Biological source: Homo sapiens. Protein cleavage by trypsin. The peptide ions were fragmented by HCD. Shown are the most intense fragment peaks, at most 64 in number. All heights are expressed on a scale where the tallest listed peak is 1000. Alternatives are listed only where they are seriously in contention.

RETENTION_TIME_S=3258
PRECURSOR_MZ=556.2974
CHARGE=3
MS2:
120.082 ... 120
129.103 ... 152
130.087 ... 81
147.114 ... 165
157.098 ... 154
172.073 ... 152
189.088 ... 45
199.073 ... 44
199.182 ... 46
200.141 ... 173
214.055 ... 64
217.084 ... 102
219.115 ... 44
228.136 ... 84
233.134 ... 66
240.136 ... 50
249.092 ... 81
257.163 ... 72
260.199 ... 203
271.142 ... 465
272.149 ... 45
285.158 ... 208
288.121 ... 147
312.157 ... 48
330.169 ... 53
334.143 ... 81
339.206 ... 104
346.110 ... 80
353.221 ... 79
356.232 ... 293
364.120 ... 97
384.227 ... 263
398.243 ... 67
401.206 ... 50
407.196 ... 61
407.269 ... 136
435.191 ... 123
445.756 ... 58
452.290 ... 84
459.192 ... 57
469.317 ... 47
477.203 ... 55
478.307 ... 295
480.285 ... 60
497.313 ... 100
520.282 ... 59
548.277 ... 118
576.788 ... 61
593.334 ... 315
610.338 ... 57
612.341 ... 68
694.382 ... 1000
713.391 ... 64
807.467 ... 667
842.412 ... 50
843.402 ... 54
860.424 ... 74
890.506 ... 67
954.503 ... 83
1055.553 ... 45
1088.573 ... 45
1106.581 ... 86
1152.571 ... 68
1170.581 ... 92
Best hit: VGNIIDTM(ox)ITDAFLK 99%
PTMs: oxidation on M8
Mass error: +3.4 ppm
Matched intensity: 87%
Source protein: Deoxynucleoside triphosphate triphosphohydrolase SAMHD1 (SAMHD1, Q9Y3Z3)
Location: 378-392
Taxon: Homo sapiens
Neutral mass: 1665.870 Da
Residues the ladder does not order: V1-G2
Peak labels:
120.082,imm. F
129.103,a(2)+
130.087,y(1)-NH3+
147.114,y(1)+
157.098,b(2)+
172.073,int. GN
189.088,int. DT-CO
199.073,int. DT-H2O
200.141,int. NI-CO
217.084,int. DT
219.115,int. AF
228.136,int. NI
249.092,int. TM(ox)
260.199,y(2)+
271.142,b(3)+
285.158,int. GNI
288.121,int. TDA
312.157,int. IDT-H2O
330.169,int. IDT
334.143,int. DAF
346.110,int. DTM(ox)-H2O
356.232,a(4)+
364.120,int. DTM(ox)
384.227,b(4)+
398.243,int. GNII
401.206,int. ITDA
407.269,y(3)+
435.191,int. TDAF
469.317,a(5)+
477.203,int. IDTM(ox)
478.307,y(4)+
480.285,b(5)-NH3+
497.313,b(5)+
576.788,y(10)-H2O++
593.334,y(5)+
612.341,b(6)+
694.382,y(6)+
713.391,b(7)+
807.467,y(7)+
842.412,b(8)-H2O+
843.402,b(8)-NH3+
860.424,b(8)+
890.506,y(8)-CH4SO+
954.503,y(8)+
1055.553,y(9)+
1106.581,y(10)-CH4SO+
1152.571,y(10)-H2O+
1170.581,y(10)+